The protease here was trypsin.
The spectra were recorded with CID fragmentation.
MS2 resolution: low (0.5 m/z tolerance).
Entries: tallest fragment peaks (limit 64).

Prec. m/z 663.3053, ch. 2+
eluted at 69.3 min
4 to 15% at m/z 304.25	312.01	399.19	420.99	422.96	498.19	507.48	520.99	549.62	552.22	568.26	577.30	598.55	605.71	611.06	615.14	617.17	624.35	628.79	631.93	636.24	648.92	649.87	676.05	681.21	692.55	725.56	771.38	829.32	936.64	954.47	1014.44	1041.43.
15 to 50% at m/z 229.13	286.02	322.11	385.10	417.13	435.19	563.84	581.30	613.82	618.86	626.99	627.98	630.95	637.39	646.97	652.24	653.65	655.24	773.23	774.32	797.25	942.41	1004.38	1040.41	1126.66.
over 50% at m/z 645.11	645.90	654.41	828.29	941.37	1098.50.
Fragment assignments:
654.41: p-H2O++
941.37: y7
828.29: y6
1040.41: y8
942.41: y7 isotope
286.02: b3
322.11: y2
385.10: b4
1004.38: b9
774.32: b7
498.19: b5
552.22: y4
577.30: y9++
681.21: y5
829.32: y6 isotope
1041.43: y8 isotope
605.71: y10++
Interpretation: DGLVLM[Oxidation]EDDFR
Certainty: 99%
Other candidates: none in contention
Modifications: oxidation on M6
Precursor mass error: -0.7 ppm
Explained intensity: 33%
Cleavages seen: 8 of 10
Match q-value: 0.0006
Observed mass: 1324.596 Da
Stretches of unproven order: F10-R11